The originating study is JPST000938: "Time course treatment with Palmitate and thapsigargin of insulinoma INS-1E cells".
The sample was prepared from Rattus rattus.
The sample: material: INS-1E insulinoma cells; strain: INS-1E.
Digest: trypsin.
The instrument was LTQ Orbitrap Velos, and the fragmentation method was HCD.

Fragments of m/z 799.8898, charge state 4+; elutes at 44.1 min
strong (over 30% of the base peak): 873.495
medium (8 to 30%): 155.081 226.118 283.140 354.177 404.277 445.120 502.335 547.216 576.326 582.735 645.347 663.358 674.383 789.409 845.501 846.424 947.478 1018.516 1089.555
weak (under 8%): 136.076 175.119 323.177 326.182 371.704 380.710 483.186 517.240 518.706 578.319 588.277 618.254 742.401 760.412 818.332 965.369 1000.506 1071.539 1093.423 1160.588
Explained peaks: y1 175.119; y4 502.335; y6 674.383; y7 789.409; y8 846.424; y9 947.478; y10 1018.516; y11 1089.555; y12 1160.588; b1 404.277; b3 576.326; b4 663.358; b5 760.412; b6 873.495; y10-H2O 1000.506; y11-H2O 1071.539; b4-H2O 645.347; b5-H2O 742.401; a6 845.501; int(PG) 155.081; int(PGA) 226.118; int(PGAG) 283.140; int(PGAGA) 354.177; int(PGAGAY) 517.240; Imm-Y 136.076
ID: (itraq8)-VGDSPIPGAGAYADDM(ox)AGAAAATGDGDTLLR (confidence 90%)
Mods: an iTRAQ 8-plex tag on the N-terminus and oxidation on M16 | Monoisotopic mass: 3195.5297 Da | Mass error: +0.1 ppm | Bond coverage: 14 of 30 | Protein match: N(4)-(Beta-N-acetylglucosaminyl)-L-asparaginase (Aga, P30919) | Position in protein: 234-264 | Order not shown by the fragments: G2-D3, P7-A19, G26-D27, T28-L30